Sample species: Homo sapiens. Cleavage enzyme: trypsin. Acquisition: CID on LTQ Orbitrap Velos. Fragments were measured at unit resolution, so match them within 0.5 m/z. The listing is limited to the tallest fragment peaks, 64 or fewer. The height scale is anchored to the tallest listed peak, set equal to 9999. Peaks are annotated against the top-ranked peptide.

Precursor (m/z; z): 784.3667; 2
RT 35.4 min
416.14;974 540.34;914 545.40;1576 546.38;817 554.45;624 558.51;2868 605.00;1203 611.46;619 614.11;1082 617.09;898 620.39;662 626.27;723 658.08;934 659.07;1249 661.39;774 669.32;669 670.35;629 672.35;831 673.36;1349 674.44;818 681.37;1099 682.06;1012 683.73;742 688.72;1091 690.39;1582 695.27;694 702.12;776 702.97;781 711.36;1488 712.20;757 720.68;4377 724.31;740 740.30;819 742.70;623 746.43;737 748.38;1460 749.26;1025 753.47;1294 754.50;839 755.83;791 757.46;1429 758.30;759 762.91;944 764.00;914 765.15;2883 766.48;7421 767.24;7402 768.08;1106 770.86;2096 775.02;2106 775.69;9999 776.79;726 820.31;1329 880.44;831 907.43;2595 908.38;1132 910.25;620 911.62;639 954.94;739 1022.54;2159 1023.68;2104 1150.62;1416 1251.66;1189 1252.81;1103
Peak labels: {"545.40": "y4", "673.36": "y5 +Q", "907.43": "y7 +SF", "1022.54": "y8 +D", "1150.62": "y9 +Q", "1251.66": "y10 +T", "626.27": "y10(2+)", "690.39": "y11(2+) +Q", "661.39": "b6", "748.38": "b7 +S", "775.69": "prec-H2O(2+)", "908.38": "y7 13C", "1252.81": "y10 13C"}
Peptide matches: {"STQTQDSFQEQIR": 0.99}
Molecular formula: C64H102N20O26
Precursor mass error: -5.5 ppm
Intensity explained: 28%
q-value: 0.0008
Protein: Zinc finger protein 354B (ZNF354B, Q96LW1)
Order not fixed by the main ion series: S1-T2, E10-R13